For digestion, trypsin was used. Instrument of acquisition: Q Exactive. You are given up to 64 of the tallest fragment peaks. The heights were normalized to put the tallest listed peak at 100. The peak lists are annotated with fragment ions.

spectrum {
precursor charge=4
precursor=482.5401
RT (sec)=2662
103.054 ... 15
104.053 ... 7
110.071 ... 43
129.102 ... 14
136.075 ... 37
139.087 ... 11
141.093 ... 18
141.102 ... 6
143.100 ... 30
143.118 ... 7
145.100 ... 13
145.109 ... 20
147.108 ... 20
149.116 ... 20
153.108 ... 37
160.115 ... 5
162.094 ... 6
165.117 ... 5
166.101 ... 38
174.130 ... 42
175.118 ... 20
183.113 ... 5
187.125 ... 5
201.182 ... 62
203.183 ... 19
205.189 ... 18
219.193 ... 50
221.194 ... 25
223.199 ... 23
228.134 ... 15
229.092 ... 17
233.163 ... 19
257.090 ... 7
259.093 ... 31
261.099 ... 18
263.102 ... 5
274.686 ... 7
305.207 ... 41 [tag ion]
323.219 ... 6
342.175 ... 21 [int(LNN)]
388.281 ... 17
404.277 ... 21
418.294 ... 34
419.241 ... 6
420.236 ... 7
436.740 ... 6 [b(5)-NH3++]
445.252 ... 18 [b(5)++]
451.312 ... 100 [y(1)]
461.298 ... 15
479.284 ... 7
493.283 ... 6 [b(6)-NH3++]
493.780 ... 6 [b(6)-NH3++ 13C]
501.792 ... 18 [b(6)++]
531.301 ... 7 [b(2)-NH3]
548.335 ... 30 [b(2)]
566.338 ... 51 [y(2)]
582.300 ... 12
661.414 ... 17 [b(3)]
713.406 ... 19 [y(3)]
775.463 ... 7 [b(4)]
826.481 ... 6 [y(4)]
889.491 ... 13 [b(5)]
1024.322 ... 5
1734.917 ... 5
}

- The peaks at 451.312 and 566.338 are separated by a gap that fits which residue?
  Gap: 115.026 | Match: aspartate (D) | Residue mass: 115.027

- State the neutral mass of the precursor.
  It is 1926.131 Da, since (m/z − 1.00728) × 4 gives that value.

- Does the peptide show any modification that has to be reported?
  Yes - an iTRAQ 8-plex tag on K2 and an iTRAQ 8-plex tag on K11.

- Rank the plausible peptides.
  DK[iTRAQ8plex]LNNLVLFDK[iTRAQ8plex]
Confidence: 99%

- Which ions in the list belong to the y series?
  y1, y2, y3 and y4.

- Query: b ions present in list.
  b2, b3, b4, b5 and b6.

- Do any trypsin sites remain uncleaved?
  1: after K2.